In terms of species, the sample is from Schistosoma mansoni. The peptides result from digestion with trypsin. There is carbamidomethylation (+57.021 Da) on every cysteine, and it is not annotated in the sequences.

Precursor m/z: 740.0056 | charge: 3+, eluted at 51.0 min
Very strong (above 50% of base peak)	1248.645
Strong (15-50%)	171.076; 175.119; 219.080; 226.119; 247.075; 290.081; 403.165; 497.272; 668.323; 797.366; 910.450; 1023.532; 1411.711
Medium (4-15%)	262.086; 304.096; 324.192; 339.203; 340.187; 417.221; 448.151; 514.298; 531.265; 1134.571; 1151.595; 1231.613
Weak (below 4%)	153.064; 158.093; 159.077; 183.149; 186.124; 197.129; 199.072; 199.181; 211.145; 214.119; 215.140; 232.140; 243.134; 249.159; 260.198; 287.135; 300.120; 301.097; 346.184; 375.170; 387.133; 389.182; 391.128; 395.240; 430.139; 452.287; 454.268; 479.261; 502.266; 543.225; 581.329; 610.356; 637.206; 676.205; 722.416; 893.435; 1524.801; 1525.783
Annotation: {"y1": 175.119, "y2": 232.140, "y3": 346.184, "y4": 417.221, "y5": 531.265, "y6": 668.323, "y7": 797.366, "y8": 910.450, "y9": 1023.532, "y10": 1151.595, "y11": 1248.645, "y12": 1411.711, "y13": 1524.801, "b2": 247.075, "b3": 304.096, "y1-NH3": 158.093, "y10-NH3": 1134.571, "y11-NH3": 1231.613, "b4-H2O": 387.133, "b6-H2O": 676.205, "a2": 219.080, "internal GT": 159.077, "internal EI-CO": 215.140, "internal PQ": 226.119, "internal EI": 243.134, "internal TC": 262.086, "internal CE": 290.081, "internal PQI": 339.203, "internal YPQ": 389.182, "internal TCE": 391.128, "internal CEI": 403.165, "internal GTCE": 448.151, "internal PQII": 452.287, "internal IYPQ": 502.266, "internal PQIIE": 581.329}
Proposed sequence: DMGTCEIYPQIIEHNANGR
Estimated probability: 99%
Competing matches: none
Modified residues: only the fixed ones
Precursor mass error: +0.3 ppm
Bonds covered: 15 of 18
From protein: Beta'-coat protein (A0A3Q0KCM5)
Observed mass: 2216.995 Da